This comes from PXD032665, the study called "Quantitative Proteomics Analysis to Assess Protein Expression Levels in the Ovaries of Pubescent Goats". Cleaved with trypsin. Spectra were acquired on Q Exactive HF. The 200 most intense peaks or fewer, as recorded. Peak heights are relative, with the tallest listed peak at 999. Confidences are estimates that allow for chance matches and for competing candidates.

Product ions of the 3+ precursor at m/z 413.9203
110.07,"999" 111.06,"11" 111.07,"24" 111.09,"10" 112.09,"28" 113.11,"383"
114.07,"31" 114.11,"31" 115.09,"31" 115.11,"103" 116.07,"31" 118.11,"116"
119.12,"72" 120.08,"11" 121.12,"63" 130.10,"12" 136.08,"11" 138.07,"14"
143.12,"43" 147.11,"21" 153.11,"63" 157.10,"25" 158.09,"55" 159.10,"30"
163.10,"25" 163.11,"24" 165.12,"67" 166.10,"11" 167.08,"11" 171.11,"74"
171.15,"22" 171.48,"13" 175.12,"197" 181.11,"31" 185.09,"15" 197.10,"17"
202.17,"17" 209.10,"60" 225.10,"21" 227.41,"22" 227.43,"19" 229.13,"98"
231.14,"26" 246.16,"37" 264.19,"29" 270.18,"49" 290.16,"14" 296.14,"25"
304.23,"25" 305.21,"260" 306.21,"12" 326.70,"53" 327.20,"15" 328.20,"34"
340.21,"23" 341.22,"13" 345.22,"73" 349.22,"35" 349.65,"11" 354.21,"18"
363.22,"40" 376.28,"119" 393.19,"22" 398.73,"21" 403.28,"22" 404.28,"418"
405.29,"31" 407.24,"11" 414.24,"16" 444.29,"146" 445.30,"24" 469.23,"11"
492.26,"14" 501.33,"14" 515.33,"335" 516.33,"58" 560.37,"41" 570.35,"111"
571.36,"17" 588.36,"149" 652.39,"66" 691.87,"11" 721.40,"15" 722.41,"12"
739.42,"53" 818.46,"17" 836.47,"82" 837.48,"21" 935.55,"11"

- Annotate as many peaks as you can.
  175.12 is y1 +R; 246.16 is y2 +A; 345.22 is y3 +V; 444.29 is y4 +V; 515.33 is y5 +A; 652.39 is y6 +H; 326.70 is y6(2+); 739.42 is y7 +S; 836.47 is y8 +P; 404.28 is b1 +[iTRAQ8plex]-V; 501.33 is b2 +P; 588.36 is b3 +S; 363.22 is b4(2+) +H; 398.73 is b5(2+) +A; 158.09 is y1-NH3; 229.13 is y2-NH3; 328.20 is y3-NH3; 721.40 is y7-H2O; 818.46 is y8-H2O; 570.35 is b3-H2O; 354.21 is b4-H2O(2+); 376.28 is a1; 560.37 is a3; 143.12 is int(AV-CO); 157.10 is int(PS-CO); 167.08 is int(PS-H2O); 171.11 is int(AV); 181.11 is int(HA-CO); 185.09 is int(PS); 197.10 is int(SH-CO); 209.10 is int(HA); 225.10 is int(SH); 270.18 is int(AVV); 296.14 is int(SHA); 341.22 is int(AVVA); 393.19 is int(PSHA); 407.24 is int(HAVV); 492.26 is int(PSHAV); 110.07 is imm. H; 112.09 is imm. R-NH3; 305.21 is whole tag; 113.11 is reporter; 114.11 is reporter; 115.11 is reporter; 118.11 is reporter; 119.12 is reporter; 121.12 is reporter; 111.07 is imm. H 13C; 306.21 is whole tag 13C; 327.20 is y6(2+) 13C; 405.29 is b1 13C; 445.30 is y4 13C; 516.33 is y5 13C; 571.36 is b3-H2O 13C; 722.41 is y7-H2O 13C; 837.48 is y8 13C

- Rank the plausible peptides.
  [iTRAQ8plex]-VPSHAVVAR (0.99)

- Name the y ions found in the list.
  y1, y2, y3, y4, y5, y6, y7 and y8.

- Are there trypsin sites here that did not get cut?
  Missed cleavages: none.

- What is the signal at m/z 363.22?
  m/z 363.22 is labelled b4(2+), which refers to the first 4 residues (VPSH), charge 2+.

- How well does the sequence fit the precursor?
  The deviation from the calculated m/z of 413.9207 is -0.9 ppm.